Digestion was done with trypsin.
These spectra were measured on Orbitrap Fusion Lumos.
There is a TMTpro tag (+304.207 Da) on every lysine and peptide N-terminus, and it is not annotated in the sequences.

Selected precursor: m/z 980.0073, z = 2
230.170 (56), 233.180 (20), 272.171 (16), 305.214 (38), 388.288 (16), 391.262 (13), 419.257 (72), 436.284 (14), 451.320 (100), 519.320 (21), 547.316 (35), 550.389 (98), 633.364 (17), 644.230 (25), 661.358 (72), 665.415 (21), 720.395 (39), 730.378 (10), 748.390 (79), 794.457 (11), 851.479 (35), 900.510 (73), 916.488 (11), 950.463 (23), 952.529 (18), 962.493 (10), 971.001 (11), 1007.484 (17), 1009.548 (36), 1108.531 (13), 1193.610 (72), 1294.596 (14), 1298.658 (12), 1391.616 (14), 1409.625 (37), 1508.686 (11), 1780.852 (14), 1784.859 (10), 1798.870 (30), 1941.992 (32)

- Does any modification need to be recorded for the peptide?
  Yes. What should be reported: oxidation on W5.

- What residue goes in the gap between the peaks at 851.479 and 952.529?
  Gap: 101.050 | Match: threonine (T) | Residue mass: 101.048

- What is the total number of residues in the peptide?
  A total of 12 residues.

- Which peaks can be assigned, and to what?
  451.320 (y1), 550.389 (y2), 665.415 (y3), 794.457 (y4), 851.479 (y5), 952.529 (y6), 1009.548 (y7), 1298.658 (y9), 419.257 (b1), 547.316 (b2), 661.358 (b3), 748.390 (b4), 950.463 (b5), 1007.484 (b6), 1108.531 (b7), 1294.596 (b9), 1409.625 (b10), 1508.686 (b11), 1193.610 (y8-H2O), 730.378 (b4-H2O), 1391.616 (b10-H2O), 391.262 (a1), 519.320 (a2), 633.364 (a3), 720.395 (a4), 971.001 (precursor-H2O++), 305.214 (tag ion)

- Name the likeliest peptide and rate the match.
  NQNSW(+15.99)GTGEDVK (confidence 0.90)

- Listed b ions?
  b1, b2, b3, b4, b5, b6, b7, b9, b10 and b11.

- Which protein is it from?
  Lamin-B1 (Lmnb1, P14733), residues 518 to 529.

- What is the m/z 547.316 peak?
  mz=547.316; ion=b2; description=the first 2 residues (NQ), charge 1+

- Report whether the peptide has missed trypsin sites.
  No missed cleavages.